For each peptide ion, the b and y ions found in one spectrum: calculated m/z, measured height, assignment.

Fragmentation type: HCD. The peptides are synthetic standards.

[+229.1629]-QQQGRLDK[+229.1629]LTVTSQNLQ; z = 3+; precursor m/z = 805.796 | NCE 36
147.076;58 y1|260.160;21 y2|358.229;47 b1|414.238;21 b5++|486.287;26 b2|528.293;95 b7++|671.367;11 b4|706.922;26 b8++
763.464;37 b9++|813.988;47 b10++|863.522;42 b11++|914.046;32 b12++|957.562;63 b13++|1021.592;42 b14++|1055.579;53 b7|1078.613;100 b15++

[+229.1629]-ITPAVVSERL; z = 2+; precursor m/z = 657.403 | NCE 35
288.203;41 y2|343.254;100 b1|444.302;75 b2|504.278;8 y4|591.856;23 b9++|603.346;8 y5|612.392;37 b4|702.414;10 y6
711.460;60 b5|810.529;24 b6|870.504;70 y8|971.552;43 y9|1026.603;10 b8

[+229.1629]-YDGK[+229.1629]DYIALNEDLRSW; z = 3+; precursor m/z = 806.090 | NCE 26
205.097;3 y1|292.129;5 y2|393.234;11 b1|448.230;1 y3|461.774;2 b4++|508.260;79 b2|519.287;74 b5++|561.314;100 y4
600.819;8 b6++|657.361;22 b7++|676.341;5 y5|692.879;18 b8++|749.421;16 b9++|870.964;7 b11++|919.427;5 y7|928.478;81 b12++
955.004;56 y14++|985.020;2 b13++|1012.518;6 y15++|1032.511;3 y8|1103.548;5 y9|1379.695;6 y11

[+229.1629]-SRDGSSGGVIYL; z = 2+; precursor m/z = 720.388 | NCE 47
132.102;8 y1|295.165;30 y2|317.202;12 b1|410.212;7 b6++|438.722;31 b7++|467.233;100 b8++|473.303;12 b2|516.767;16 b9++
573.309;2 b10++|588.330;10 b3|645.352;2 b4|732.384;2 b5|819.416;3 b6|876.437;13 b7|933.459;62 b8|1032.527;12 b9

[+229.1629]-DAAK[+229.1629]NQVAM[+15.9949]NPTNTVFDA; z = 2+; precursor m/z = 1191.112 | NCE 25
345.197;22 b1|352.150;3 y3|416.234;4 b2|451.219;2 y4|487.271;4 b3|552.266;2 y5|666.309;2 y6|702.389;6 b9++
759.411;29 b10++|807.937;5 b11++|844.529;9 b4|858.461;20 b12++|864.410;32 y8|915.483;43 b13++|958.572;5 b5|966.006;65 b14++
978.453;10 y9|1015.541;100 b15++|1086.631;10 b6|1089.075;50 b16++|1125.488;3 y10|1146.588;97 b17++|1185.699;26 b7|1196.525;7 y11
1256.736;11 b8|1403.772;10 b9|1517.815;15 b10|1715.915;2 b12

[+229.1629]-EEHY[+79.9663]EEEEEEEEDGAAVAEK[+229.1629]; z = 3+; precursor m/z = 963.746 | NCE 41
313.161;27 b3++|359.213;20 b1|376.276;64 y1|434.676;50 b4++|488.255;39 b2|499.197;45 b5++|505.318;44 y2|563.718;74 b6++
576.355;100 y3|625.314;64 b3|628.240;61 b7++|675.424;40 y4|692.761;35 b8++|746.461;35 y5|757.282;17 b9++|817.498;8 y6
821.803;8 b10++|868.344;21 b4|874.520;14 y7|989.547;9 y8|997.387;18 b5|1126.429;19 b6|1255.472;11 b7

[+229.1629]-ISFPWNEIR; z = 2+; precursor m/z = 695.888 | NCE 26
175.119;36 y1|288.203;100 y2|343.254;47 b1|417.246;2 y3|430.286;18 b2|531.289;2 y4|577.355;39 b3|674.407;3 b4
717.368;2 y5|814.421;27 y6|860.487;8 b5|961.489;10 y7|974.530;7 b6|1048.521;43 y8|1103.572;58 b7|1216.656;15 b8

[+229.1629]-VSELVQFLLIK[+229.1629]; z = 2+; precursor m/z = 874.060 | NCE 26
329.239;48 b1|376.276;100 y1|416.271;13 b2|489.360;55 y2|545.313;36 b3|602.444;47 y3|658.397;43 b4|715.528;34 y4
757.466;63 b5|862.596;40 y5|885.524;46 b6|990.655;51 y6|1032.593;33 b7|1089.723;31 y7|1145.677;43 b8|1202.807;23 y8
1258.761;45 b9|1331.850;8 y9|1371.845;40 b10|1418.882;43 y10

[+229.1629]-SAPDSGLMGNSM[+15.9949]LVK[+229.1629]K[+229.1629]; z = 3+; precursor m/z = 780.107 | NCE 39
317.202;84 b1|367.270;13 y2++|376.276;71 y1|388.239;100 b2|416.805;13 y3++|473.347;21 y4++|546.864;2 y5++|590.380;3 y6++
600.319;64 b4|675.913;3 y8++|687.351;10 b5|733.534;32 y2|741.433;2 y9++|744.373;42 b6|832.602;16 y3|857.457;37 b7
870.002;3 y12++|976.042;4 y14++|982.023;2 b15++|988.497;13 b8|1045.519;7 b9|1159.562;4 b10|1246.594;2 b11

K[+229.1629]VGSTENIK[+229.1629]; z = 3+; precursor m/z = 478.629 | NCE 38
257.681;3 b3++|376.276;100 y1|457.334;24 b2|489.360;28 y2|514.355;21 b3|601.387;17 b4|603.403;34 y3|702.435;7 b5
732.445;10 y4|831.477;3 b6|945.520;3 b7

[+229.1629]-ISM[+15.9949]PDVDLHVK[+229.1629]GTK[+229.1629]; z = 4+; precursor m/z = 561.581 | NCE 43
343.254;29 b1|376.276;23 y1|376.582;22 y6+++|414.276;5 y7+++|430.286;45 b2|446.305;97 y4++|452.619;1 y8+++|477.323;8 y2
485.641;1 y9+++|495.839;100 y5++|534.345;36 y3|556.335;2 y11+++|564.369;52 y6++|577.322;40 b3|620.911;19 y7++|678.424;14 y8++
727.958;5 y9++|785.472;3 y10++|789.401;8 b5|833.998;2 y11++|891.603;5 y4|990.671;2 y5|1003.497;6 b7|1116.581;2 b8